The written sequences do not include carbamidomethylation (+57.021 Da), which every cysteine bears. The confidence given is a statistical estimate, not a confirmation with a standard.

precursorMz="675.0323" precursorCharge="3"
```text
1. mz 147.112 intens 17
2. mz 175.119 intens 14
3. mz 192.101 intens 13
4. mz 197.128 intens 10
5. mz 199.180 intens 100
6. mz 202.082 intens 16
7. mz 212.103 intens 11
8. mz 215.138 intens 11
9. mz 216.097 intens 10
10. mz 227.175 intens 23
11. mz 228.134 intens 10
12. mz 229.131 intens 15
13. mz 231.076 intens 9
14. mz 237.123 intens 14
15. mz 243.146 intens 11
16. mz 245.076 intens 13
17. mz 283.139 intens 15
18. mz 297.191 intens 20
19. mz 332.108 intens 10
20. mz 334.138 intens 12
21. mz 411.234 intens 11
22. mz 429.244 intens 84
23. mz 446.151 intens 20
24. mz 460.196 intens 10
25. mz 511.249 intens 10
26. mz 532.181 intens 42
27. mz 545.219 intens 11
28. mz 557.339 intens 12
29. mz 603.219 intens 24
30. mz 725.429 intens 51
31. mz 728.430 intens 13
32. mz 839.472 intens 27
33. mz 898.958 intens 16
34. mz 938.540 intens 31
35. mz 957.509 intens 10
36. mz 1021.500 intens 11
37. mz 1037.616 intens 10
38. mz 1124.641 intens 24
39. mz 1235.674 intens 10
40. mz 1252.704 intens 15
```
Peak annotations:
147.112 y1 +K
429.244 y4 +PGQ
557.339 y5 +K
725.429 y7 +PA
839.472 y8 +N
938.540 y9 +V
1037.616 y10 +V
1124.641 y11 +S
1252.704 y12 +Q
898.958 y17 2+
227.175 b2 +II
411.234 y4-H2O
1235.674 y12-NH3
199.180 a2
202.082 NS internal
212.103 NP internal
216.097 QS internal
228.134 IN internal
245.076 DE internal
283.139 NPA internal
297.191 PAK internal
332.108 SDE internal
446.151 NSDE internal
Top hit: IINSDEVQSVVNPAKPGQK (confidence 0.99)
PTMs: none
Chemical formula: C87H147N25O30
Mass error: +0.2 ppm
Explained intensity: 70%

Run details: The sample comes from Phaeodactylum tricornutum. Digestion was done with trypsin. The instrument was Q Exactive Plus.